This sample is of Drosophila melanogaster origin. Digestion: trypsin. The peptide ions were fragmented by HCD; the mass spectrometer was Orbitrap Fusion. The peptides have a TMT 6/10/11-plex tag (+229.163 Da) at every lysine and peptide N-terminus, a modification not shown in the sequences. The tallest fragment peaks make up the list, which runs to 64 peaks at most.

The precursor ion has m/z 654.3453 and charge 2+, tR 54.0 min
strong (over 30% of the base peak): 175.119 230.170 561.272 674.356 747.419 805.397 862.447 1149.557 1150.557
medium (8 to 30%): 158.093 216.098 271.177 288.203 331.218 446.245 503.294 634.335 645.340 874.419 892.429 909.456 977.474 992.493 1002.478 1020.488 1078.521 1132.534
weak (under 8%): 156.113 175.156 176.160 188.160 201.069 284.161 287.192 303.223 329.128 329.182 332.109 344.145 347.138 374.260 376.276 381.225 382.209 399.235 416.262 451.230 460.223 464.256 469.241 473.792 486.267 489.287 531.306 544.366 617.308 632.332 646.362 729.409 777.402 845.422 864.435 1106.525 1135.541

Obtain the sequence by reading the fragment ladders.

From precursor m/z 654.3453 and charge 2+, the neutral mass comes to 1306.676 Da.

y series | from C-terminus | start H2O + H+ (19.018):
y1 175.119: +156.101 = R
y2 288.203: +113.084 = L/I
y3 416.262: +128.059 = Q
y4 503.294: +87.032 = S
y5 634.335: +131.041 = M
y6 747.419: +113.084 = L/I
y7 862.447: +115.028 = D
y8 977.474: +115.027 = D
From: last y ion; to: whole peptide (MH+); difference: 330.21 = T with the terminal +229.16

The b series goes from the N-terminus, and its starting value is a proton (1.007):
b1 331.218: +330.211 = T with the terminal +229.16
b2 446.245: +115.027 = D
b3 561.272: +115.027 = D
b4 674.356: +113.084 = L/I
b5 805.397: +131.041 = M
b6 892.429: +87.032 = S
b7 1020.488: +128.059 = Q
From the last b ion to the whole peptide (MH+, less water): 269.18 = maybe L/I + R; order not shown

Result: TDDIMSQLR, 1306.675 Da (calculated). Caveat: nothing in these steps tells L from I.

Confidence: 99%
Matched peaks: 561.27 is b3, 747.42 is y6, 674.36 is b4, 175.12 is y1, 805.40 is b5, 230.17 is cleaved tag, 862.45 is y7, 446.25 is b2, 892.43 is b6, 1020.49 is b7, 271.18 is y2-NH3, 874.42 is b6-H2O, 977.47 is y8, 158.09 is y1-NH3, 645.34 is p-H2O++, 634.34 is y5, 216.10 is internal SQ, 1002.48 is b7-H2O, 288.20 is y2, 331.22 is b1, 503.29 is y4, 992.49 is a7, 303.22 is a1, 777.40 is a5, 864.44 is a6, 486.27 is y4-NH3, 416.26 is y3, 347.14 is internal MSQ, 344.15 is internal DDI, 399.24 is y3-NH3, 646.36 is a4, 329.18 is internal SQL, 845.42 is y7-NH3, 729.41 is y6-H2O, 617.31 is y5-NH3, 460.22 is internal IMSQ, 329.13 is internal MSQ-H2O